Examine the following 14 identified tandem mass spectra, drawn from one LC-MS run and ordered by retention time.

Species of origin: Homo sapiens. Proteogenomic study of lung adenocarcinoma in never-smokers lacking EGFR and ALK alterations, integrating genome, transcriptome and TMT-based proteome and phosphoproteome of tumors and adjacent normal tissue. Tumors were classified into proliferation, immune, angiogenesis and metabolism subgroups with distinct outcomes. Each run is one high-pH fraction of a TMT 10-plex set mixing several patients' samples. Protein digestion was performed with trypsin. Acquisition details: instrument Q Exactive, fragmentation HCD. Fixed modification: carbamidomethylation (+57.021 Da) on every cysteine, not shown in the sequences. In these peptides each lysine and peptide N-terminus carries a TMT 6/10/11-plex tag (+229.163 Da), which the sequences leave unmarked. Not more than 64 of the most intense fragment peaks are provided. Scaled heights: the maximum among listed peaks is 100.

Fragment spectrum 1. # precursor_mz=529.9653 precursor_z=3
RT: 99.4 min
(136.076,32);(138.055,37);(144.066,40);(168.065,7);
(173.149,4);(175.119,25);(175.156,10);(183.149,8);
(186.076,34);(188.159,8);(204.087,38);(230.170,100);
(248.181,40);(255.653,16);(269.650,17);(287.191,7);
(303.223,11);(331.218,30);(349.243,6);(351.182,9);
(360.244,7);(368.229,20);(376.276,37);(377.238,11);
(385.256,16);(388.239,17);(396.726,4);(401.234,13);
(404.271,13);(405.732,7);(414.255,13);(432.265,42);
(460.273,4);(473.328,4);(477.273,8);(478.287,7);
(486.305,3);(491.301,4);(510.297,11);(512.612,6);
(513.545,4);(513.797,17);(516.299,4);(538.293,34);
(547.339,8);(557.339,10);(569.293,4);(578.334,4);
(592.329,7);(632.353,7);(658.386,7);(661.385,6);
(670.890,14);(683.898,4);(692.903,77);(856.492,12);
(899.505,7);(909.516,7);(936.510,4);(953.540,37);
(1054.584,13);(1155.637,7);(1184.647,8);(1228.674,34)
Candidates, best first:
1) TTPPTTATPIR plus O-linked sugar of composition HexNAc1 (+203.079 Da), site not determined [0.90]
Observed mass: 1586.874 Da
Fragment assignments: 175.119: y1, 385.256: y3, 486.305: y4, 557.339: y5, 658.386: y6, 856.492: y8, 953.540: y9, 477.273: y9²⁺, 1054.584: y10, 331.218: b1, 432.265: b2, 899.505: b7, 368.229: y3-NH3, 936.510: y9-NH3, 414.255: b2-H2O, 303.223: a1, 404.271: a2, 138.055: HexNAc fragment oxonium, 144.066: HexNAc fragment oxonium, 168.065: HexNAc-2H2O oxonium, 186.076: HexNAc-H2O oxonium, 204.087: HexNAc oxonium, 692.903: Y0²⁺, 569.293: internal PPTTAT, 230.170: cleaved tag

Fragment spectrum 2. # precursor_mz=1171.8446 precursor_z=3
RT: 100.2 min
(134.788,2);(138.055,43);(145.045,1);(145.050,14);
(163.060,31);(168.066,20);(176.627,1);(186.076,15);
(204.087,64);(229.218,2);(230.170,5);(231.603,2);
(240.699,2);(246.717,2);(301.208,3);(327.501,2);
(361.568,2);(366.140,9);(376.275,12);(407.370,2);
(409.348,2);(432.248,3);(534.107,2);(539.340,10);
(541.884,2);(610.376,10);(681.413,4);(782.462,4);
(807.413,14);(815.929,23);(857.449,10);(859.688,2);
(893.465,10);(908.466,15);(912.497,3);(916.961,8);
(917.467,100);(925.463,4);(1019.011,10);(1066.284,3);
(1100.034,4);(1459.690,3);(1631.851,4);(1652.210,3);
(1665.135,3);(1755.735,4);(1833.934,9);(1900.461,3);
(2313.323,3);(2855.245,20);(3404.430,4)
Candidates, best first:
1) AMSSNETAAYK plus an N-glycan near 1882 Da; its composition is open, taking the precursor as the M+1 isotope peak [0.90]
Observed mass: 3512.512 Da
Fragment assignments: 376.275: y1, 539.340: y2, 610.376: y3, 681.413: y4, 782.462: y5, 301.208: b1, 432.248: b2, 138.055: HexNAc fragment oxonium, 168.066: HexNAc-2H2O oxonium, 186.076: HexNAc-H2O oxonium, 204.087: HexNAc oxonium, 366.140: HexHexNAc oxonium, 815.929: Y0²⁺, 917.467: Y1²⁺, 1019.011: Y2²⁺, 1100.034: Y3²⁺, 1833.934: Y1, 230.170: cleaved tag

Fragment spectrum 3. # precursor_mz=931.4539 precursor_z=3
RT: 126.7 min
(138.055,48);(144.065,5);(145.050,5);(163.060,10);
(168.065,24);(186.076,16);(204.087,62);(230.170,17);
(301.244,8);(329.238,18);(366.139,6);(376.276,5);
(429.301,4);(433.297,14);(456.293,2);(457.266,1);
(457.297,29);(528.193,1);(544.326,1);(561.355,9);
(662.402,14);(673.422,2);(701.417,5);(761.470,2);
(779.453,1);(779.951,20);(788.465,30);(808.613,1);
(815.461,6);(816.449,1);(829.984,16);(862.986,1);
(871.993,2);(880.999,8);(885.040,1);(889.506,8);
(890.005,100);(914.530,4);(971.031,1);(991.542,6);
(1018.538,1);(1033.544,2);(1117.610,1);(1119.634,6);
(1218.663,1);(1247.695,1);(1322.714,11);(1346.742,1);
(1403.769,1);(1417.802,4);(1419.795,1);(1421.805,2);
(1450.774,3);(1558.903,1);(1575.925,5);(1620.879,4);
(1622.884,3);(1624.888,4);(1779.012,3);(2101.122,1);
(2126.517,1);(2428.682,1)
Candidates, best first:
1) VQPFN(HexNAc2Hex5)VTQGK [0.90]
PTMs: an N-glycan of composition HexNAc2Hex5 on N5; Chemical formula: C112[13C]8H196N18[15N]2O54; Calculated monoisotopic mass: 2791.3415 Da; Protein match: Lysosome-associated membrane glycoprotein 2 (LAMP2, P13473); Protein positions: 352-361; Protein's organism: Homo sapiens; Observed mass: 2791.340 Da; Order not fixed by the main ion series: P3-F4
Fragment assignments: 376.276: y1, 433.297: y2, 561.355: y3, 662.402: y4, 761.470: y5, 1119.634: y8, 1247.695: y9, 329.238: b1, 457.297: b2, 701.417: b4, 815.461: b5, 914.530: b6, 544.326: y3-NH3, 301.244: a1, 429.301: a2, 673.422: a4, 138.055: HexNAc fragment oxonium, 144.065: HexNAc fragment oxonium, 168.065: HexNAc-2H2O oxonium, 186.076: HexNAc-H2O oxonium, 204.087: HexNAc oxonium, 366.139: HexHexNAc oxonium, 528.193: Hex2HexNAc oxonium, 788.465: Y0²⁺, 890.005: Y1²⁺, 991.542: Y2²⁺, 1575.925: Y0, 1779.012: Y1, 230.170: cleaved tag

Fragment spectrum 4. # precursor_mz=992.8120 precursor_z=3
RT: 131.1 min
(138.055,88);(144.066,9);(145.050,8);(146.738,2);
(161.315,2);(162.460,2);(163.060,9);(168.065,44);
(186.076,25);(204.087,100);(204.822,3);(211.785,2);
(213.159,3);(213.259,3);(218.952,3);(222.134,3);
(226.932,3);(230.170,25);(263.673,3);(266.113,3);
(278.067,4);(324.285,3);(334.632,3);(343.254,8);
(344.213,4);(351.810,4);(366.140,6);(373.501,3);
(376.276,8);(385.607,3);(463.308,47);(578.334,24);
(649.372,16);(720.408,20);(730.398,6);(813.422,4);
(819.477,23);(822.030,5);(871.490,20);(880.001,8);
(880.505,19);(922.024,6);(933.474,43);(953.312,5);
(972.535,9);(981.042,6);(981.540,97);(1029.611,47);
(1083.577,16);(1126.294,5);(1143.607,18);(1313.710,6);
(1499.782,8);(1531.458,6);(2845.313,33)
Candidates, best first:
1) LN(HexNAc2Hex5)GTDPIVAADSK at M+1 [0.90]
PTMs: an N-glycan of composition HexNAc2Hex5 on N2; Chemical formula: C117[13C]8H209N19[15N]2O60; Calculated monoisotopic mass: 2974.4158 Da; Protein match: Prolow-density lipoprotein receptor-related protein 1 (LRP1, Q07954); Protein positions: 4074-4086; Protein's organism: Homo sapiens; Observed mass: 2975.414 Da (M+1 peak); Order not fixed by the main ion series: N2-D5, P6-I7
Fragment assignments: 376.276: y1, 463.308: y2, 578.334: y3, 649.372: y4, 720.408: y5, 819.477: y6, 1029.611: y8, 343.254: b1, 730.398: b5, 138.055: HexNAc fragment oxonium, 144.066: HexNAc fragment oxonium, 168.065: HexNAc-2H2O oxonium, 186.076: HexNAc-H2O oxonium, 204.087: HexNAc oxonium, 366.140: HexHexNAc oxonium, 880.001: Y0²⁺, 981.540: Y1²⁺, 213.159: internal IV, 230.170: cleaved tag, 880.505: Y0²⁺+i

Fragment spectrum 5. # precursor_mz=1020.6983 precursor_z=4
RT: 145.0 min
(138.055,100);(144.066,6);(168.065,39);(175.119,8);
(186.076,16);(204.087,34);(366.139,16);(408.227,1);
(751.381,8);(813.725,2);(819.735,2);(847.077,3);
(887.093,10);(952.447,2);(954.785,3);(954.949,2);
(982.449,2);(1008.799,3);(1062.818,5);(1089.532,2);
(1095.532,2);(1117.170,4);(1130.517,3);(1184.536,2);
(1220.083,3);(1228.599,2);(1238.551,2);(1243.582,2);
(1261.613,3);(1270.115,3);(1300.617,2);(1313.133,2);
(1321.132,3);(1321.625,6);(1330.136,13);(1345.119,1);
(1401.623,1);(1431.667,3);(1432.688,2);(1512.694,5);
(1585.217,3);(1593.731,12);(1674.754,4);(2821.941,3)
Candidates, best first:
1) GTFTDCALAN(HexNAc4Hex5)MTEQIRQDR at M+1 [0.90]
PTMs: an N-glycan of composition HexNAc4Hex5 on N10; Chemical formula: C160[13C]4H269N34[15N]O80S2; Calculated monoisotopic mass: 4077.7603 Da; Protein match: Collagen alpha-2(VI) chain (COL6A2, P12110); Protein positions: 131-149; Protein's organism: Homo sapiens; Observed mass: 4078.764 Da (M+1 peak); Order not fixed by the main ion series: G1-D5, C6-A7, A9-T12, Q14-D18
Fragment assignments: 175.119: y1, 408.227: y6²⁺, 751.381: b5, 982.449: b7, 1095.532: b8, 1512.694: b12, 952.447: y16-H2O²⁺, 138.055: HexNAc fragment oxonium, 144.066: HexNAc fragment oxonium, 168.065: HexNAc-2H2O oxonium, 186.076: HexNAc-H2O oxonium, 204.087: HexNAc oxonium, 366.139: HexHexNAc oxonium, 887.093: Y1³⁺, 954.785: Y2³⁺, 1008.799: Y3³⁺, 1062.818: Y4³⁺, 1228.599: Y0²⁺, 1330.136: Y1²⁺, 1431.667: Y2²⁺, 1593.731: Y4²⁺, 1674.754: Y5²⁺

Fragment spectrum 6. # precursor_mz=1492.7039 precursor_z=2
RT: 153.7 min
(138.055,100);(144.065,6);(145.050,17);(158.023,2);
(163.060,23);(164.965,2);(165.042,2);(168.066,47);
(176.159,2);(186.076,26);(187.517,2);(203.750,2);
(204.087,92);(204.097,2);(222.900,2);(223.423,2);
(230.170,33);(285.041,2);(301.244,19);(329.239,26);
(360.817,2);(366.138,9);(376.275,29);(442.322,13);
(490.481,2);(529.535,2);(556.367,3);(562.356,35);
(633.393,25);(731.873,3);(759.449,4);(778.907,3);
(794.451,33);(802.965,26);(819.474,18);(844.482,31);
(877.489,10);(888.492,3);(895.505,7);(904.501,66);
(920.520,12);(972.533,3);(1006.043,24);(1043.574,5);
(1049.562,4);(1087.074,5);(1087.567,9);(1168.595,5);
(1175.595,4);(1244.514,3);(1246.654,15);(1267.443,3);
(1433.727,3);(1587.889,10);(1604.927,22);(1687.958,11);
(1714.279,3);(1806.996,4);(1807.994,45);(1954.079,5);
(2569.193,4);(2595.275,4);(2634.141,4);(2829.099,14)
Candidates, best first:
1) VINETWAWK, glycosylated (about 1378 Da of glycan, composition uncertain), taking the precursor as the M+1 isotope peak [0.90]
Observed mass: 2983.393 Da
Fragment assignments: 376.275: y1, 562.356: y2, 633.393: y3, 819.474: y4, 920.520: y5, 1049.562: y6, 329.239: b1, 442.322: b2, 556.367: b3, 972.533: b6, 1043.574: b7, 301.244: a1, 138.055: HexNAc fragment oxonium, 144.065: HexNAc fragment oxonium, 168.066: HexNAc-2H2O oxonium, 186.076: HexNAc-H2O oxonium, 204.087: HexNAc oxonium, 366.138: HexHexNAc oxonium, 802.965: Y0²⁺, 904.501: Y1²⁺, 1006.043: Y2²⁺, 1087.074: Y3²⁺, 1604.927: Y0, 1807.994: Y1, 230.170: cleaved tag, 1087.567: Y3²⁺+i

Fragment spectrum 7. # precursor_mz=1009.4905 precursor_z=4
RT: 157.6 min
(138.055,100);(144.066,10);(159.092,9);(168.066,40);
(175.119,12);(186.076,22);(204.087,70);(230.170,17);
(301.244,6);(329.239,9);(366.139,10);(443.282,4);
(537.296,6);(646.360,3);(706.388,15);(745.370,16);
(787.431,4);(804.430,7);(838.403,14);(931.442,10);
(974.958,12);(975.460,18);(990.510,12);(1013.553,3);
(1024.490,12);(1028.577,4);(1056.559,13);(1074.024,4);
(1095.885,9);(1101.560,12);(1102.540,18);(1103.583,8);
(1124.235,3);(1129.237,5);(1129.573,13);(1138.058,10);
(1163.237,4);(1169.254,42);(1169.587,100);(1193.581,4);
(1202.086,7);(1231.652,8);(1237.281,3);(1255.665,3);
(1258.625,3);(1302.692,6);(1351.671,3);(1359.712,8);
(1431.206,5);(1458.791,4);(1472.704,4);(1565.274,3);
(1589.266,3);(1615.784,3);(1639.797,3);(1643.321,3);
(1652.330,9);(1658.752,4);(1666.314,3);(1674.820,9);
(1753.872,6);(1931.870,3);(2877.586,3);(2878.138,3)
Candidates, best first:
1) VN(HexNAc2Hex2)GTWLQAGVVSWGEGCAQPNRPGIYTR at M+2 [0.90]
PTMs: an N-glycan of composition HexNAc2Hex2 on N2; Chemical formula: C171[13C]4H271N44[15N]O62S; Calculated monoisotopic mass: 4031.9261 Da; Observed mass: 4033.933 Da (M+2 peak); Order not fixed by the main ion series: G3-T4, G14-E15, G16-Q19, P20-R22, P23-T27
Fragment assignments: 175.119: y1, 706.388: y6, 537.296: y9²⁺, 745.370: y13²⁺, 838.403: y15²⁺, 931.442: y16²⁺, 974.958: y17²⁺, 1024.490: y18²⁺, 1074.024: y19²⁺, 1102.540: y20²⁺, 1138.058: y21²⁺, 1202.086: y22²⁺, 1258.625: y23²⁺, 1351.671: y24²⁺, 329.239: b1, 443.282: b2, 787.431: b5, 1028.577: b7, 1056.559: y9-NH3, 1255.665: y11-NH3, 1472.704: y13-NH3, 1931.870: y17-NH3, 1193.581: y22-NH3²⁺, 301.244: a1, 138.055: HexNAc fragment oxonium, 144.066: HexNAc fragment oxonium, 168.066: HexNAc-2H2O oxonium, 186.076: HexNAc-H2O oxonium, 204.087: HexNAc oxonium, 366.139: HexHexNAc oxonium, 1101.560: Y0³⁺, 1169.254: Y1³⁺, 159.092: Imm-W, 230.170: cleaved tag, 975.460: y17²⁺+i, 1169.587: Y1³⁺+i

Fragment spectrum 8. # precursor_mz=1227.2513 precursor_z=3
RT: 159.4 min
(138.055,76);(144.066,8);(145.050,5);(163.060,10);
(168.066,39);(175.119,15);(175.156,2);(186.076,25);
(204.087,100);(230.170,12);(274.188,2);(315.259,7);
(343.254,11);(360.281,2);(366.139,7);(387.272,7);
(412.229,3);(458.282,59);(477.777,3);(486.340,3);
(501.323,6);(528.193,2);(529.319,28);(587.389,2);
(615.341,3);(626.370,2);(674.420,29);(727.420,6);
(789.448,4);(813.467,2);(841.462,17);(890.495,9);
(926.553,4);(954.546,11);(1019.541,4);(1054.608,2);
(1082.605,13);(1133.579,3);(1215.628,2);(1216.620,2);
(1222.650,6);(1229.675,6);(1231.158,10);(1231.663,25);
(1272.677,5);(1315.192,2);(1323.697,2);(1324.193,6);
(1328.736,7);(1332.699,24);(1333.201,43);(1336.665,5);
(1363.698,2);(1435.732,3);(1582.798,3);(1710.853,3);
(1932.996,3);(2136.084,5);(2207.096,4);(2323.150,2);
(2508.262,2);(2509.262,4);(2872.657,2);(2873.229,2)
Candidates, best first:
1) LDAPTNLQFVN(HexNAc2Hex5)ETDSTVLVR at M+2 [0.90]
PTMs: an N-glycan of composition HexNAc2Hex5 on N11; Chemical formula: C151[13C]4H254N29[15N]O71; Calculated monoisotopic mass: 3676.7292 Da; Protein match: Fibronectin (FN1, P02751); Protein positions: 997-1016; Protein's organism: Homo sapiens; Observed mass: 3678.732 Da (M+2 peak); Order not fixed by the main ion series: none
Fragment assignments: 175.119: y1, 274.188: y2, 387.272: y3, 486.340: y4, 587.389: y5, 674.420: y6, 789.448: y7, 890.495: y8, 1019.541: y9, 1133.579: y10, 1932.996: y17, 343.254: b1, 458.282: b2, 529.319: b3, 626.370: b4, 727.420: b5, 841.462: b6, 954.546: b7, 1082.605: b8, 1229.675: b9, 1328.736: b10, 1215.628: y11-NH3, 315.259: a1, 501.323: a3, 813.467: a6, 926.553: a7, 1054.608: a8, 138.055: HexNAc fragment oxonium, 144.066: HexNAc fragment oxonium, 168.066: HexNAc-2H2O oxonium, 186.076: HexNAc-H2O oxonium, 204.087: HexNAc oxonium, 366.139: HexHexNAc oxonium, 528.193: Hex2HexNAc oxonium, 1231.158: Y0²⁺, 1332.699: Y1²⁺, 230.170: cleaved tag, 1231.663: Y0²⁺+i, 1333.201: Y1²⁺+i

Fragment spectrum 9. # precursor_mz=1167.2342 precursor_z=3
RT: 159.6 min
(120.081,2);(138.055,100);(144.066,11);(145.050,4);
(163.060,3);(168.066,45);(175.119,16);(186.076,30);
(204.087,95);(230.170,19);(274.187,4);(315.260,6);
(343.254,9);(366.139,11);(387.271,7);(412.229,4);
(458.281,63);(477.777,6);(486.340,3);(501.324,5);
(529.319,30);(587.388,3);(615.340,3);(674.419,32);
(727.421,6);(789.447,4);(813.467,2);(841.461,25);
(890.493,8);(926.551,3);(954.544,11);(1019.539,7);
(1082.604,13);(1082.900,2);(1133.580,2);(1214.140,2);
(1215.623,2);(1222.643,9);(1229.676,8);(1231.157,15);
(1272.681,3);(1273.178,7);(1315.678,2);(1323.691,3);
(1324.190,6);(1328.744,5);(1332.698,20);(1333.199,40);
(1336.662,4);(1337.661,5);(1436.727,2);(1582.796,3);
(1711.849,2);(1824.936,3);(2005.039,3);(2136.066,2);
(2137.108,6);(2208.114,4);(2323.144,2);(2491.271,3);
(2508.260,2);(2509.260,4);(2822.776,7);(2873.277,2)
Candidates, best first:
1) LDAPTNLQFVNETDSTVLVR plus an N-glycan near 1038 Da; its composition is open [0.90]
Observed mass: 3498.681 Da
Fragment assignments: 175.119: y1, 274.187: y2, 387.271: y3, 486.340: y4, 587.388: y5, 674.419: y6, 789.447: y7, 890.493: y8, 1019.539: y9, 1133.580: y10, 343.254: b1, 458.281: b2, 529.319: b3, 727.421: b5, 841.461: b6, 954.544: b7, 1082.604: b8, 1229.676: b9, 1328.744: b10, 1215.623: y11-NH3, 315.260: a1, 501.324: a3, 813.467: a6, 926.551: a7, 138.055: HexNAc fragment oxonium, 144.066: HexNAc fragment oxonium, 168.066: HexNAc-2H2O oxonium, 186.076: HexNAc-H2O oxonium, 204.087: HexNAc oxonium, 366.139: HexHexNAc oxonium, 1231.157: Y0²⁺, 1332.698: Y1²⁺, 120.081: Imm-F, 230.170: cleaved tag, 1333.199: Y1²⁺+i

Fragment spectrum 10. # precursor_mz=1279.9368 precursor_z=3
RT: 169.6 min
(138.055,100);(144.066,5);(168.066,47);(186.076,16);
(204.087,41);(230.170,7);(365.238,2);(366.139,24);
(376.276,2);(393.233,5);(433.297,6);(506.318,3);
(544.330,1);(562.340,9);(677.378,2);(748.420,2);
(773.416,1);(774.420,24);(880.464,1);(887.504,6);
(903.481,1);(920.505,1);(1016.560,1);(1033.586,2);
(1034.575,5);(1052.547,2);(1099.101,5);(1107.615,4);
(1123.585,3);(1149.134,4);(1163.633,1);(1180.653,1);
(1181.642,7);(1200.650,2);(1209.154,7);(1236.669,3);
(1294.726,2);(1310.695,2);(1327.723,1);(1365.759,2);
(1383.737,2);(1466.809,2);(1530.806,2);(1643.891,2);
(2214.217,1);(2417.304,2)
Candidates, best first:
1) YLGN(HexNAc4Hex5)ATAIFFLPDEGK at M+1 [0.90]
PTMs: an N-glycan of composition HexNAc4Hex5 on N4; Chemical formula: C161[13C]8H264N24[15N]2O73; Calculated monoisotopic mass: 3835.7954 Da; Protein match: Alpha-1-antitrypsin (SERPINA1, P01009); Protein positions: 268-283; Protein's organism: Homo sapiens; Observed mass: 3836.789 Da (M+1 peak); Order not fixed by the main ion series: G3-N4, P12-D13
Fragment assignments: 376.276: y1, 433.297: y2, 562.340: y3, 774.420: y5, 887.504: y6, 1034.575: y7, 1181.642: y8, 1294.726: y9, 1365.759: y10, 1466.809: y11, 393.233: b1, 506.318: b2, 677.378: b4, 748.420: b5, 920.505: b7, 1033.586: b8, 1180.653: b9, 1327.723: b10, 544.330: y3-H2O, 903.481: b7-NH3, 1016.560: b8-NH3, 1163.633: b9-NH3, 1310.695: b10-NH3, 365.238: a1, 138.055: HexNAc fragment oxonium, 144.066: HexNAc fragment oxonium, 168.066: HexNAc-2H2O oxonium, 186.076: HexNAc-H2O oxonium, 204.087: HexNAc oxonium, 366.139: HexHexNAc oxonium, 1107.615: Y0²⁺, 1209.154: Y1²⁺, 2214.217: Y0, 2417.304: Y1, 230.170: cleaved tag

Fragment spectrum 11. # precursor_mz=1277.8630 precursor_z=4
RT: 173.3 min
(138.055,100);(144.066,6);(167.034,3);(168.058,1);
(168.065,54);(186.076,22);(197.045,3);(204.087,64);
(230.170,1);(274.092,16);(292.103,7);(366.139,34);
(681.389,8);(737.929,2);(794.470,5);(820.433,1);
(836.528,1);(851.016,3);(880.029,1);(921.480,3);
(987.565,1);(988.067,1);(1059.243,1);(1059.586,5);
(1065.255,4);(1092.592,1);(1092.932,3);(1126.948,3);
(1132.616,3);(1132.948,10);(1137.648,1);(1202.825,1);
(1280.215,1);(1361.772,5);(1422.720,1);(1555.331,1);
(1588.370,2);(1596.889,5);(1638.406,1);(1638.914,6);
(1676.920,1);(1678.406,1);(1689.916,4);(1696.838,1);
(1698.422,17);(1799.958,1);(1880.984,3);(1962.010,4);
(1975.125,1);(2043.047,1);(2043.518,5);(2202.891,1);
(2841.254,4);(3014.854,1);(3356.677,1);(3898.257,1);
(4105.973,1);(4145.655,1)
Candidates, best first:
1) LSLHRPALEDLLLGSEAN(HexNAc4Hex5NeuAc1)LTCTLTGLR at M+2 [0.90]
PTMs: an N-glycan of composition HexNAc4Hex5NeuAc1 on N18; Chemical formula: C209[13C]4H358N43[15N]O96S; Calculated monoisotopic mass: 5105.4310 Da; Observed mass: 5107.423 Da (M+2 peak); Order not fixed by the main ion series: L1-R5, P6-D10, G14-E16, A17-L19, C21-R27
Fragment assignments: 820.433: y7, 921.480: y8, 836.528: b5, 1361.772: b10, 681.389: b10²⁺, 737.929: b11²⁺, 794.470: b12²⁺, 851.016: b13²⁺, 987.565: b16²⁺, 138.055: HexNAc fragment oxonium, 144.066: HexNAc fragment oxonium, 168.065: HexNAc-2H2O oxonium, 186.076: HexNAc-H2O oxonium, 204.087: HexNAc oxonium, 274.092: NeuAc-H2O oxonium, 292.103: NeuAc oxonium, 366.139: HexHexNAc oxonium, 1132.616: Y1³⁺, 1596.889: Y0²⁺, 1698.422: Y1²⁺, 1799.958: Y2²⁺, 1880.984: Y3²⁺, 1962.010: Y4²⁺, 2043.047: Y5²⁺, 230.170: cleaved tag, 988.067: b16²⁺+i, 1132.948: Y1³⁺+i

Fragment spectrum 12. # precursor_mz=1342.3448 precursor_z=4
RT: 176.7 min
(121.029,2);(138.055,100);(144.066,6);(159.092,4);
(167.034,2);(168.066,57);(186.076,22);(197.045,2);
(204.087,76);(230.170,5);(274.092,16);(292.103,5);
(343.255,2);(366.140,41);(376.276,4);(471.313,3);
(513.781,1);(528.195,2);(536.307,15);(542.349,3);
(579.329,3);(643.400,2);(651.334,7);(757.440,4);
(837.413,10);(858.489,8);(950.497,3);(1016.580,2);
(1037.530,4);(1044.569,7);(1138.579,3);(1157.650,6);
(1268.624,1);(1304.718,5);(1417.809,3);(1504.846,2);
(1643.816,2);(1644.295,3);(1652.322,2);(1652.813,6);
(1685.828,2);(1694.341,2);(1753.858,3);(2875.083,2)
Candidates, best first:
1) IQATNTWLFLSSCNGNETSLWDCK carrying about 2061 Da of N-glycan of unsettled composition, taking the precursor as the M+2 isotope peak [0.90]
Observed mass: 5365.350 Da
Fragment assignments: 376.276: y1, 536.307: y2, 651.334: y3, 837.413: y4, 950.497: y5, 1037.530: y6, 1138.579: y7, 343.255: b1, 471.313: b2, 542.349: b3, 643.400: b4, 757.440: b5, 858.489: b6, 1044.569: b7, 1157.650: b8, 1304.718: b9, 1417.809: b10, 1504.846: b11, 1016.580: a7, 138.055: HexNAc fragment oxonium, 144.066: HexNAc fragment oxonium, 168.066: HexNAc-2H2O oxonium, 186.076: HexNAc-H2O oxonium, 204.087: HexNAc oxonium, 366.140: HexHexNAc oxonium, 528.195: Hex2HexNAc oxonium, 1652.322: Y0²⁺, 1753.858: Y1²⁺, 159.092: Imm-W, 230.170: cleaved tag, 1652.813: Y0²⁺+i

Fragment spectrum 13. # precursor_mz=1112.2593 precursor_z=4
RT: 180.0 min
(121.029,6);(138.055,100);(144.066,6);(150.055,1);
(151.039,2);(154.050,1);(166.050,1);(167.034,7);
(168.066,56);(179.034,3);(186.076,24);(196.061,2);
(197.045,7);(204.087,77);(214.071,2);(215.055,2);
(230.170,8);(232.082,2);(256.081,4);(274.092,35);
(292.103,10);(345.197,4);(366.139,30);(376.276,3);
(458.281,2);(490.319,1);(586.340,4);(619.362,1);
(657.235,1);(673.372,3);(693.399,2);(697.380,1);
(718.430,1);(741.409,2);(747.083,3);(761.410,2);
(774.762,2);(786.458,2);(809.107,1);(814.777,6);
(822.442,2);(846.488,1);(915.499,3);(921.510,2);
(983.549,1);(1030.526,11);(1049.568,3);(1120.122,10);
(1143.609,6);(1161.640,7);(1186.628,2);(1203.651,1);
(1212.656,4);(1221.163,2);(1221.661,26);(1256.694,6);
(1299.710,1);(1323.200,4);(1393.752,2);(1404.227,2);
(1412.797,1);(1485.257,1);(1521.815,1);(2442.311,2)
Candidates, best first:
1) DLQSLEDILHQVEN(HexNAc4Hex5NeuAc2)K at M+2 [0.90]
PTMs: an N-glycan of composition HexNAc4Hex5NeuAc2 on N14; Chemical formula: C176[13C]8H301N29[15N]2O93; Calculated monoisotopic mass: 4442.9986 Da; Protein match: Fibrinogen gamma chain (FGG, P02679); Protein positions: 65-79; Protein's organism: Homo sapiens; Observed mass: 4445.008 Da (M+2 peak); Order not fixed by the main ion series: none
Fragment assignments: 376.276: y1, 490.319: y2, 619.362: y3, 718.430: y4, 846.488: y5, 983.549: y6, 345.197: b1, 458.281: b2, 586.340: b3, 673.372: b4, 786.458: b5, 915.499: b6, 1030.526: b7, 1143.609: b8, 1256.694: b9, 1393.752: b10, 697.380: b10²⁺, 1521.815: b11, 761.410: b11²⁺, 138.055: HexNAc fragment oxonium, 144.066: HexNAc fragment oxonium, 168.066: HexNAc-2H2O oxonium, 186.076: HexNAc-H2O oxonium, 204.087: HexNAc oxonium, 274.092: NeuAc-H2O oxonium, 292.103: NeuAc oxonium, 366.139: HexHexNAc oxonium, 657.235: HexHexNAcNeuAc oxonium, 747.083: Y0³⁺, 814.777: Y1³⁺, 1120.122: Y0²⁺, 1221.661: Y1²⁺, 1323.200: Y2²⁺, 1404.227: Y3²⁺, 1485.257: Y4²⁺, 2442.311: Y1, 230.170: cleaved tag

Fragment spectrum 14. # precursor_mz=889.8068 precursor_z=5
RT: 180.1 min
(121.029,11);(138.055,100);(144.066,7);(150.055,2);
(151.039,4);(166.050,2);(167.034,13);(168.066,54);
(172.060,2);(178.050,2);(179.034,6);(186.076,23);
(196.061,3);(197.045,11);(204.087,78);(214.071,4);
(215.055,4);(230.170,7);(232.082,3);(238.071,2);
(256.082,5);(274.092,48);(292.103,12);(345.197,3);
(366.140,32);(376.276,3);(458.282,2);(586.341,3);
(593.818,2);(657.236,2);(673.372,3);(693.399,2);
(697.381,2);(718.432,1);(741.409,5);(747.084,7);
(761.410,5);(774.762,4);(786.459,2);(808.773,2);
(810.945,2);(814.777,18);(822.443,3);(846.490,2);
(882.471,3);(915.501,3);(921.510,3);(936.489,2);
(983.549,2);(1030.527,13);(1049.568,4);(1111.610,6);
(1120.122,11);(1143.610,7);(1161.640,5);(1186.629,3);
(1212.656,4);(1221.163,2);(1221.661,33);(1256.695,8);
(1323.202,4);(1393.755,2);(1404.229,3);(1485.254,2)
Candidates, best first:
1) DLQSLEDILHQVEN(HexNAc4Hex5NeuAc2)K at M+1 [0.90]
PTMs: an N-glycan of composition HexNAc4Hex5NeuAc2 on N14; Chemical formula: C176[13C]8H301N29[15N]2O93; Calculated monoisotopic mass: 4442.9986 Da; Protein match: Fibrinogen gamma chain (FGG, P02679); Protein positions: 65-79; Protein's organism: Homo sapiens; Observed mass: 4443.998 Da (M+1 peak); Order not fixed by the main ion series: E13-N14
Fragment assignments: 376.276: y1, 718.432: y4, 846.490: y5, 983.549: y6, 345.197: b1, 458.282: b2, 586.341: b3, 673.372: b4, 786.459: b5, 915.501: b6, 1030.527: b7, 1143.610: b8, 1256.695: b9, 1393.755: b10, 697.381: b10²⁺, 761.410: b11²⁺, 810.945: b12²⁺, 138.055: HexNAc fragment oxonium, 144.066: HexNAc fragment oxonium, 168.066: HexNAc-2H2O oxonium, 186.076: HexNAc-H2O oxonium, 204.087: HexNAc oxonium, 274.092: NeuAc-H2O oxonium, 292.103: NeuAc oxonium, 366.140: HexHexNAc oxonium, 657.236: HexHexNAcNeuAc oxonium, 747.084: Y0³⁺, 814.777: Y1³⁺, 936.489: Y3³⁺, 1120.122: Y0²⁺, 1221.661: Y1²⁺, 1323.202: Y2²⁺, 1404.229: Y3²⁺, 1485.254: Y4²⁺, 230.170: cleaved tag